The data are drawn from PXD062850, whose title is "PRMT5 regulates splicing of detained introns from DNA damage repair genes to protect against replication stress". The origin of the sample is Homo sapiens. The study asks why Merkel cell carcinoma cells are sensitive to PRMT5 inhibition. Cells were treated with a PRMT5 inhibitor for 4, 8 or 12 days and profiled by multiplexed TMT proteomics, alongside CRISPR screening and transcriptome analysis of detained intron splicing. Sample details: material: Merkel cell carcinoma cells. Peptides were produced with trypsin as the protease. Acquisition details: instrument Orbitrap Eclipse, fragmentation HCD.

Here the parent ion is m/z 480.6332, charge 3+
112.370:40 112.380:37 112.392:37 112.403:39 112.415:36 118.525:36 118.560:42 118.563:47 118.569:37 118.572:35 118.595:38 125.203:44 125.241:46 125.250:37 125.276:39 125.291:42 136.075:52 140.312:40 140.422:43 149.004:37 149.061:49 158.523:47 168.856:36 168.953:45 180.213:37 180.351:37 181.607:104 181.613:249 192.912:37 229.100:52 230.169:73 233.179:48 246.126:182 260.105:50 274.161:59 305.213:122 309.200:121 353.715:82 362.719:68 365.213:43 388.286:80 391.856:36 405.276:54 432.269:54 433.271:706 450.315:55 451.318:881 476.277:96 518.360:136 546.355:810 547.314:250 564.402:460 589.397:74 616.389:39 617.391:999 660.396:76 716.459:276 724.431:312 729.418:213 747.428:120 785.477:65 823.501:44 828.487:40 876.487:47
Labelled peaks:
451.32  y1+
564.40  y2+
724.43  y3+
362.72  y3++
823.50  y4+
433.27  b1+
546.36  b2+
617.39  b3+
716.46  b4+
876.49  b5+
405.28  a1+
518.36  a2+
589.40  a3+
260.11  internal VC[+57.0215]
305.21  tag ion
Ranking:
#1 [+304.2071]-QLAVC[+57.0215]LK[+304.2071] 0.99
PTMs: a TMTpro tag on the N-terminus, carbamidomethylation on C5 and a TMTpro tag on K7
Mass error: -3.4 ppm
Matched intensity: 61%
Cleavages seen: 6 of 6
Organism: Homo sapiens
Order not fixed by the main ion series: none